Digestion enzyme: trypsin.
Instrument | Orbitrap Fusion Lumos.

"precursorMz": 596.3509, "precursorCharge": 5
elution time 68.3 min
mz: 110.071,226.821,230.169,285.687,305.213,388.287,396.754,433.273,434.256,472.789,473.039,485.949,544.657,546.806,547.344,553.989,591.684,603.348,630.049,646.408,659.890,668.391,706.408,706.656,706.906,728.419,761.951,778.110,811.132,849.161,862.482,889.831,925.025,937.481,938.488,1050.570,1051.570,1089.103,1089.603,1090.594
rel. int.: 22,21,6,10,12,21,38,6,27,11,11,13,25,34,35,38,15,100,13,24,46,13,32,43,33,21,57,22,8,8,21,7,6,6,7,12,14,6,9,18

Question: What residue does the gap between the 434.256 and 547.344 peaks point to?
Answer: The residue mass of leucine or isoleucine (L/I) is 113.084, which matches the gap of 113.088.

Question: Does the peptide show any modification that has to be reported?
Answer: Yes, record a TMTpro tag on the N-terminus, a TMTpro tag on K8 and a TMTpro tag on K17.

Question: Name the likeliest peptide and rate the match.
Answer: (+304.21)-EIVSELDK(+304.21)HIIGQDNAK(+304.21)R (prob. 0.99)

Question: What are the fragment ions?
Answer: 226.821 [y3+++], 396.754 [y4++], 546.806 [y7++], 603.348 [y8++], 659.890 [y9++], 728.419 [y10++], 485.949 [y10+++], 630.049 [y11+++], 668.391 [y12+++], 778.110 [y15+++], 811.132 [y16+++], 434.256 [b1+], 547.344 [b2+], 646.408 [b3+], 862.482 [b5+], 1090.594 [b7+], 761.951 [b8++], 553.989 [b9+++], 591.684 [b10+++], 110.071 [Imm-H], 305.213 [tag ion]

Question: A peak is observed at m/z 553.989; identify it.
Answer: m/z 553.989: b9+++, the first 9 residues (EIVSELDKH), charge 3+.

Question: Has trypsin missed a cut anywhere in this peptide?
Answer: 2, C-terminal to K8 and K17.

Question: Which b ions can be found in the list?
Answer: b1, b2, b3, b5, b7, b8, b9 and b10.